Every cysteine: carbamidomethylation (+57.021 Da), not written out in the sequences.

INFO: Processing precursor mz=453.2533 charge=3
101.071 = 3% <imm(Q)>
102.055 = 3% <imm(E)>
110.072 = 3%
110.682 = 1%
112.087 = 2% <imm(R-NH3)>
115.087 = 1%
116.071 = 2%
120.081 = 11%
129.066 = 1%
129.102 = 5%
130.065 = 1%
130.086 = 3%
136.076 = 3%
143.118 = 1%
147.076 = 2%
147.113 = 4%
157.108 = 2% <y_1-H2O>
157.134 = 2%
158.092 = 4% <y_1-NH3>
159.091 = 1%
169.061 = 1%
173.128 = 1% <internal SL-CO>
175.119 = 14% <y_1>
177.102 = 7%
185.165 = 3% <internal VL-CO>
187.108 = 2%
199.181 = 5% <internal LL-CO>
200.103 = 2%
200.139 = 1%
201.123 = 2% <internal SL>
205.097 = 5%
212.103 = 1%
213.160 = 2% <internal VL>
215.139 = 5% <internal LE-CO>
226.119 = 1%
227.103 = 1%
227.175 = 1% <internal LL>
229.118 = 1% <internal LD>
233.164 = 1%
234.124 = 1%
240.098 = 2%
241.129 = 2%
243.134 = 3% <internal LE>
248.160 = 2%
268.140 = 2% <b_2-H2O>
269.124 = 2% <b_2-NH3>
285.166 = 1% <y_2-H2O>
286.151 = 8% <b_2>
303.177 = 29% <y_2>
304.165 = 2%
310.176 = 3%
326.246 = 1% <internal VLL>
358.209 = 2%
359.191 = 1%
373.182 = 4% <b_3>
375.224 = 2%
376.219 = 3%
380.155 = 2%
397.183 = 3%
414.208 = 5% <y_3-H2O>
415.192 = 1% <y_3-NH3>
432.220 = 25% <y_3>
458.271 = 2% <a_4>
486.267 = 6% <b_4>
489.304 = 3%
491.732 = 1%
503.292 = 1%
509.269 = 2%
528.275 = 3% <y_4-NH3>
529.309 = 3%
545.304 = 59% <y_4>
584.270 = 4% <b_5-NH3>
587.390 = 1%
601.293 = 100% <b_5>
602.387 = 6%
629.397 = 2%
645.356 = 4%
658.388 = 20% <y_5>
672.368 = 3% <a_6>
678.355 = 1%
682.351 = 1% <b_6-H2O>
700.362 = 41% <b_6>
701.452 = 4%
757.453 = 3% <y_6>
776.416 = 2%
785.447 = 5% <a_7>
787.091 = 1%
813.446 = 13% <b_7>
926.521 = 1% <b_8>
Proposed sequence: RESLDVLLEQR, high
Molecular formula: C57H100N18O20 | Theoretical neutral mass: 1356.7361 Da | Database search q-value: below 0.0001 | Protein match: Regulator of microtubule dynamics protein 2 (LOC127379365, A0A8C4FA86) | Protein positions: 197-207 | Organism: Dicentrarchus labrax

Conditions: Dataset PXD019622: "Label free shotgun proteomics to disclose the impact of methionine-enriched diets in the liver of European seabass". Sampled organism(s): Dicentrarchus labrax. Conditions of this sample: material: liver; time: 85 days of feeding. The peptides result from digestion with trypsin. The instrument was Q Exactive.